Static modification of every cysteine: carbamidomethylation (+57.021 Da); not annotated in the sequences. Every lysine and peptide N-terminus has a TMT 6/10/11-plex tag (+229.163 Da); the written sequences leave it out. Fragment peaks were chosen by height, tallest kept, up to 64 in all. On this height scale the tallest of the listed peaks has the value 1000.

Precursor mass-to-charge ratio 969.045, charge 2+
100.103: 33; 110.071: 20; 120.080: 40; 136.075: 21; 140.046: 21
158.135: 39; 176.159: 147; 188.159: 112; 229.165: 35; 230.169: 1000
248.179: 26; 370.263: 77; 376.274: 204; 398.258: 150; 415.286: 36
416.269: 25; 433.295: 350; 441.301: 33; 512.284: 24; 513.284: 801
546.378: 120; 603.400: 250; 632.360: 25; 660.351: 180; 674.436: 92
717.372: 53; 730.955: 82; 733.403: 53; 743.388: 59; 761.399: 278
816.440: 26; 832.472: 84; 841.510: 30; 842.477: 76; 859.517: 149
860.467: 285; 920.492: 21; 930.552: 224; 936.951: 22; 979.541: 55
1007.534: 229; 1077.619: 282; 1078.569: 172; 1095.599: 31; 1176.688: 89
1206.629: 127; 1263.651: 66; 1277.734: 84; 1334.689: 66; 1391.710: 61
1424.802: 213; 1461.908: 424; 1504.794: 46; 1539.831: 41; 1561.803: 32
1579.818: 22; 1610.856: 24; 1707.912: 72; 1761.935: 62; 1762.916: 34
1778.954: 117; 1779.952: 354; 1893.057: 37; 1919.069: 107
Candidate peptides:
  PADFTVFAQGAGLGK - 99%
Mods: only the fixed ones
Formula: C84[13C]8H143N19[15N]2O24
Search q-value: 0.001
Protein: Calponin-homology (CH) domain-containing protein (NEMVEDRAFT_v1g239614, A7RNL3)
Protein positions: 623-637
Protein's organism: Nematostella vectensis
Measured neutral mass: 1936.075 Da
Order not fixed by the main ion series: none
Interpreted peaks: intact tag at 230.169, b3 at 513.284, y2 at 433.295, b6 at 860.467, y9 at 1077.619, b5 at 761.399, y4 at 603.400, b7 at 1007.534, y8 at 930.552, y12 at 1424.802, y1 at 376.274, b4 at 660.351, b8 at 1078.569, b2 at 398.258, y7 at 859.517, b9 at 1206.629, y3 at 546.378, y5 at 674.436, y10 at 1176.688, y11 at 1277.734, a6 at 832.472, a2 at 370.263, b10 at 1263.651, b11 at 1334.689, b12 at 1391.710, b5-H2O at 743.388, a7 at 979.541, a5 at 733.403, b13 at 1504.794, y13 at 1539.831, imm. F at 120.080, y2-H2O at 415.286, b14 at 1561.803, y2-NH3 at 416.269, a4 at 632.360, y14 at 1610.856

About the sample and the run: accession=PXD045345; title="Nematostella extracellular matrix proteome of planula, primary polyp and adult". The sample was prepared from Nematostella vectensis. The sample: material: decellularized mesoglea (extracellular matrix). Proteins were cut into peptides with trypsin. MS instrument: Q Exactive.